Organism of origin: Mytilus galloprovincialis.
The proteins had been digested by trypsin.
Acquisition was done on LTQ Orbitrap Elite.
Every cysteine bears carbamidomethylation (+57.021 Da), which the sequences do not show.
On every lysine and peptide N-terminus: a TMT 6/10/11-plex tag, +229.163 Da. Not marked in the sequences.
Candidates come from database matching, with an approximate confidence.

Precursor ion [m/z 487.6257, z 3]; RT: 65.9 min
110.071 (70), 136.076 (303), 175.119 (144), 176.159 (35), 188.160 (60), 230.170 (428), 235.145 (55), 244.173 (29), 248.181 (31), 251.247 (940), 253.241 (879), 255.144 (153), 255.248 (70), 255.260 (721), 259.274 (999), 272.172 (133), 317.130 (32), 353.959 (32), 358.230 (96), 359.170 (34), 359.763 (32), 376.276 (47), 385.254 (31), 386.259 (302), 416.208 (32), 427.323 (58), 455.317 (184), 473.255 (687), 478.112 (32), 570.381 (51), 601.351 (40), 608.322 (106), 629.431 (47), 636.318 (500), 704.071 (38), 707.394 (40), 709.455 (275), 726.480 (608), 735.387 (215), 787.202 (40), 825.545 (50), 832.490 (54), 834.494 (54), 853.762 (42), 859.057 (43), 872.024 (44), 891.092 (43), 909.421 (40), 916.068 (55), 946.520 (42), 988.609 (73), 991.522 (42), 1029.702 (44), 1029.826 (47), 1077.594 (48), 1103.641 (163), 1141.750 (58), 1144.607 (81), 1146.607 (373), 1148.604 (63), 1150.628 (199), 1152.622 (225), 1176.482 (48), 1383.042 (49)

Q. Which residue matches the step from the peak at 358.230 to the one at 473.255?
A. Observed 115.025, residue mass 115.027, matched to aspartate (D).

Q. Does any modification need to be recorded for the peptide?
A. No, nothing to report.

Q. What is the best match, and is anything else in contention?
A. QDYVPKPR (0.99)

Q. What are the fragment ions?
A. 175.12 = y1 +R, 272.17 = y2 +P, 629.43 = y3 +K, 726.48 = y4 +P, 825.55 = y5 +V, 988.61 = y6 +Y, 1103.64 = y7 +D, 358.23 = b1 +Q, 473.26 = b2 +D, 636.32 = b3 +Y, 735.39 = b4 +V, 255.14 = y2-NH3, 709.46 = y4-NH3, 608.32 = a3, 707.39 = a4, 136.08 = Y immonium, 230.17 = cleaved tag

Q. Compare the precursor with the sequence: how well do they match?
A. Referenced to the computed m/z of 487.6257, the error is 0.0 ppm.

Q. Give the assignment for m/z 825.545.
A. The signal at m/z 825.545 corresponds to y5, namely the last 5 residues (VPKPR), charge 1+.

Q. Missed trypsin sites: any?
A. No site was missed.

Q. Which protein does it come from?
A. Uncharacterized protein (MGAL_10B021404, A0A8B6H4Z9), residues 406 to 413.